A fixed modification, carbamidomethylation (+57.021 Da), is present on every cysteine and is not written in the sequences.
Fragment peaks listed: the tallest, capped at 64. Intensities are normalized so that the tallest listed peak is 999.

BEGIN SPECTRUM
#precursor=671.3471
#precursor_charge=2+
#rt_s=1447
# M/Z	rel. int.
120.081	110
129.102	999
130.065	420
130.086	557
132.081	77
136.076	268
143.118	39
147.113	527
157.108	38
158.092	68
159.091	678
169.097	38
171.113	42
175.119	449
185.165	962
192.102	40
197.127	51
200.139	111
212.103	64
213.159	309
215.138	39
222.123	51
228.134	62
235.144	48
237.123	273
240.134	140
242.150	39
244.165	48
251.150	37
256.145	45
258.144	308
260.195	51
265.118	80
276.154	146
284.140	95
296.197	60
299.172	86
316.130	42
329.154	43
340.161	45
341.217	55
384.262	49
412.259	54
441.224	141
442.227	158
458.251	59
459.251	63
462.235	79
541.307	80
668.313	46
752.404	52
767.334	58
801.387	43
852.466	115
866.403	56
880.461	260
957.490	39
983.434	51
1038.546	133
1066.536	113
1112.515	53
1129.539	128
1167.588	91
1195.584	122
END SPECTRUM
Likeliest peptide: VLGDRPNQWEK
Chance of being right: 99%
Mods: none
Chemical formula: C59H92N18O18
Theoretical neutral mass: 1340.6837 Da
Share of listed intensity explained: 63%
Fragment annotation: y1-18 at 129.102 | y1-17 at 130.086 | int. LG-28 at 143.118 | y1 at 147.113 | Imm-W at 159.091 | int. LG at 171.113 | a2 at 185.165 | int. PN at 212.103 | b2 at 213.159 | y2-18 at 258.144 | y2 at 276.154 | int. WE at 316.130 | int. GDR at 329.154 | int. PNQ at 340.161 | y3 at 462.235 | b5 at 541.307 | b7 at 752.404 | y6 at 801.387 | a8 at 852.466 | b8 at 880.461 | y7 at 957.490 | a9 at 1038.546 | b9 at 1066.536 | y9-17 at 1112.515 | y9 at 1129.539 | a10 at 1167.588 | b10 at 1195.584

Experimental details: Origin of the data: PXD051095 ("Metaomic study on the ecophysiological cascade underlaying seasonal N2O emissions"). Long-term metaproteomics, resolved with metagenomes, was combined with ex situ kinetic tests to study the ecophysiology of a nitrous oxide (N2O)-emitting wastewater treatment plant community across seasons. The aim was to find the environmental and operational triggers of nitrification imbalance that lead to N2O emissions. Runs are activated sludge biomass samples collected over time. Bead-beating in TEAB/NaDOC/B-PER, TCA precipitation, urea, DTT/IAA, trypsin digestion, HLB SPE; nanoLC C18 150-min gradient on Q Exactive Plus, DDA top10 HCD. Recorded for this sample: organism: wastewater treatment plant microbial community; extract: total protein, tryptic peptides. Proteins were digested with trypsin. Acquired on Q Exactive Plus with HCD.